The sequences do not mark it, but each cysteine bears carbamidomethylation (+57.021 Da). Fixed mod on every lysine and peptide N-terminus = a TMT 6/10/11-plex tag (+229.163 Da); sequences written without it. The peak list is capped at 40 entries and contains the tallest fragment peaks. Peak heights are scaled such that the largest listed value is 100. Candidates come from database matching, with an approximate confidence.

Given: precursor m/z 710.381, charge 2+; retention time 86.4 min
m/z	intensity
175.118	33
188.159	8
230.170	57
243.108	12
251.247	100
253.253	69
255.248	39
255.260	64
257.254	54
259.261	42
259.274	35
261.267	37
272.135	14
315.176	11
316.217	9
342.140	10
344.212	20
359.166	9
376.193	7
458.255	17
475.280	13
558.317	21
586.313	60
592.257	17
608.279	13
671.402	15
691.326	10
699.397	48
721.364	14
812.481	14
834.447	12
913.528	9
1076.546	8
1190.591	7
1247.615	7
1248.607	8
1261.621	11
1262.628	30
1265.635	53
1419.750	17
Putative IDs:
- NNQLITMSNR - 99%
Formula: C55[13C]4H103N18[15N]O19S; Calculated monoisotopic mass: 1418.7503 Da; Matched intensity: 38%; Protein match: Obscurin-RhoGEF (MGAL_10B050380, A0A8B6D3Z8); Observed mass: 1418.747 Da; Order not fixed by the main ion series: S8-N9
Annotation:
  175.12 y1
  230.17 intact tag
  272.14 y2-NH3
  316.22 a1
  344.21 b1
  359.17 y3-NH3
  376.19 y3
  458.26 b2
  558.32 a3
  586.31 b3
  608.28 y5
  671.40 a4
  699.40 b4
  721.36 y6
  812.48 b5
  834.45 y7
  913.53 b6
  1076.55 y9
  1419.75 prec

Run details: organism=Mytilus galloprovincialis. Conditions of this sample: material: oocytes; multiplexed conditions: seawater control, DMSO 1.5 M, ethylene glycol 1.5 M, each cryoprotectant with flash freezing or monitored slow freezing; fraction: 5. Enzymatic digestion was performed using trypsin. Instrument for these spectra: LTQ Orbitrap Elite.